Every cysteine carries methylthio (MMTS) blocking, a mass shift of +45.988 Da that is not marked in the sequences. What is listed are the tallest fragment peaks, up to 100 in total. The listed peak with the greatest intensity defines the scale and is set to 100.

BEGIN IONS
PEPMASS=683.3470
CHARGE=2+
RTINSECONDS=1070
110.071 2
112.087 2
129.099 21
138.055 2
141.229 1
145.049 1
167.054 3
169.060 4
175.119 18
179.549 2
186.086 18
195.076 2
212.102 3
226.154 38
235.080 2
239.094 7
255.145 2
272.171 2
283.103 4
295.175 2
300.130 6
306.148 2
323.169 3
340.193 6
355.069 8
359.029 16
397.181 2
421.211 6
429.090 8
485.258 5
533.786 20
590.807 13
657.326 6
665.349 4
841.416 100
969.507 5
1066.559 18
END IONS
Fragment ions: 175.119 [y1 +R] | 657.326 [y6] | 841.416 [y8 +PS] | 421.211 [y8^2+] | 969.507 [y9 +K] | 485.258 [y9^2+] | 1066.559 [y10 +P] | 533.786 [y10^2+] | 590.807 [y11^2+ +N] | 186.086 [b2 +GQ] | 300.130 [b3 +N] | 397.181 [b4 +P] | 169.060 [b2-17] | 283.103 [b3-17] | 212.102 [internal NP] | 226.154 [internal PK] | 112.087 [Imm-R-17]
Best hit: GQNPKPSPAQADR
Conf.: near certain
Mods: none
Chemical formula: C56H92N20O20
Theoretical neutral mass: 1364.6797 Da
Mass error: -0.2 ppm
Matched intensity: 74%
Bonds covered: 6 of 12
Source protein: Zinc finger CCCH-type containing 18 (ZC3H18, A0A8V0XY26)
Organism: Gallus gallus
Precursor neutral mass: 1364.679 Da

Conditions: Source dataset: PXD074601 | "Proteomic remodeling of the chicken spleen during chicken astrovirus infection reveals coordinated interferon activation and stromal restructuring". This sample is of Gallus gallus origin. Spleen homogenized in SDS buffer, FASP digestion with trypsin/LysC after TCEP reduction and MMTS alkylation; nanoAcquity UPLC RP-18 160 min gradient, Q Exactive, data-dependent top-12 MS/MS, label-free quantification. Cleaved with trypsin. These spectra were measured on Q Exactive.